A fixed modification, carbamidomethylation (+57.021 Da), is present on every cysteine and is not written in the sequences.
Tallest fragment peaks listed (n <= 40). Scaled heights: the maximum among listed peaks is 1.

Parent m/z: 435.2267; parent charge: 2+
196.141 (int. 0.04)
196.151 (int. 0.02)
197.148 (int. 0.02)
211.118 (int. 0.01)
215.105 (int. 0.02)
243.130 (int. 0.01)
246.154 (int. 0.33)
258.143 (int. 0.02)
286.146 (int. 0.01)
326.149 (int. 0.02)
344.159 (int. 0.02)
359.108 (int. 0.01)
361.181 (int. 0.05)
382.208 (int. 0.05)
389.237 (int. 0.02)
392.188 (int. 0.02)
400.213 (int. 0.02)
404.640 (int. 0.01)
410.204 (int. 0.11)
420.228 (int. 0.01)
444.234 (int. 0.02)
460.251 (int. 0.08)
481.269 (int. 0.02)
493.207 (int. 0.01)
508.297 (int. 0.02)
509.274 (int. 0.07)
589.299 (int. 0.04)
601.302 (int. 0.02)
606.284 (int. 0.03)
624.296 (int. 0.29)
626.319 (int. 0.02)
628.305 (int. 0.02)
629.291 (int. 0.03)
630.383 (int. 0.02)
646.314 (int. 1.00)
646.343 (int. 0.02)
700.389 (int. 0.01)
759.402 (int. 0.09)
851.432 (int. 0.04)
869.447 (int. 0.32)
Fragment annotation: nothing assigned
Candidate: unidentified
Measured neutral mass: 868.439 Da

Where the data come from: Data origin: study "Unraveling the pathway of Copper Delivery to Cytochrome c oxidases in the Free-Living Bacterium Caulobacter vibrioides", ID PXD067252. Derived from Caulobacter vibrioides NA1000. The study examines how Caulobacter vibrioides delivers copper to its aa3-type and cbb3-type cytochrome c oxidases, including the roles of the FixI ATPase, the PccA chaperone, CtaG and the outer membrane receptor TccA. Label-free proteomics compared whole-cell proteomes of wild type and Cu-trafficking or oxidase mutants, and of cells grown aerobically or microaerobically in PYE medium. Experimental condition: strain: NA1000; material: whole cells. For digestion, trypsin was used. Run on timsTOF Pro.